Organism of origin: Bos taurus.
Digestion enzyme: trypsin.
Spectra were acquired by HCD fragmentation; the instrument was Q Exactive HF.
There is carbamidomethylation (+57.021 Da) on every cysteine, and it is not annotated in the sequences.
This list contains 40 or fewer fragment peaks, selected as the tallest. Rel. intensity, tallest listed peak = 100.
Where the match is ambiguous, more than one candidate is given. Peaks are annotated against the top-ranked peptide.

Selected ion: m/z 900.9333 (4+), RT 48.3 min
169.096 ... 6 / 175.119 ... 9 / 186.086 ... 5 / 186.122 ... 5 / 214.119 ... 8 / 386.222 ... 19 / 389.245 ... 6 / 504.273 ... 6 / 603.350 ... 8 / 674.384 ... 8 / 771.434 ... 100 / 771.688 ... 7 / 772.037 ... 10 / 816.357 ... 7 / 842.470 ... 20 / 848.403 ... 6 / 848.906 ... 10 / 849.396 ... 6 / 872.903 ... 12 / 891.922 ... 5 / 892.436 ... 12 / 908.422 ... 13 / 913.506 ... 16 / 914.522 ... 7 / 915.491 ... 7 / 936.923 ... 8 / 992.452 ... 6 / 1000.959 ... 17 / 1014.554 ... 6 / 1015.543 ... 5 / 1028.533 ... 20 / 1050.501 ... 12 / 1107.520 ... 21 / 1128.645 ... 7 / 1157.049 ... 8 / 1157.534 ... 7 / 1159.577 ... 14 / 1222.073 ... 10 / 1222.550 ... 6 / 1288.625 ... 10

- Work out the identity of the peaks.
  175.119 [y1] | 389.245 [y3] | 504.273 [y4] | 603.350 [y5] | 674.384 [y6] | 771.434 [y7] | 386.222 [y7^2+] | 842.470 [y8] | 913.506 [y9] | 1028.533 [y10] | 1159.577 [y11] | 1288.625 [y12] | 816.357 [b13^2+] | 872.903 [b14^2+] | 908.422 [b15^2+] | 936.923 [b16^2+] | 1000.959 [b17^2+] | 1050.501 [b18^2+] | 1107.520 [b19^2+] | 1157.049 [b20^2+] | 771.688 [b20^3+] | 186.122 [y3-18^2+] | 992.452 [b17-17^2+] | 169.096 [internal-AP] | 186.086 [internal-GQ] | 214.119 [internal-VN]

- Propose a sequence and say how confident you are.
  KNHEEEMKEFSNQLAGQVNVEMDAAPAVDLTR, probability 0.99

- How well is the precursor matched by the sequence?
  Since the calculated m/z is 900.9319, the error works out to +1.6 ppm.

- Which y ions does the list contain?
  y1, y3, y4, y5, y6, y7, y8, y9, y10, y11 and y12.

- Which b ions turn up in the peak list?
  b13, b14, b15, b16, b17, b18, b19 and b20.

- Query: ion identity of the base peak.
  It is y7 at m/z 771.434: the last 7 residues (PAVDLTR), charge 1+.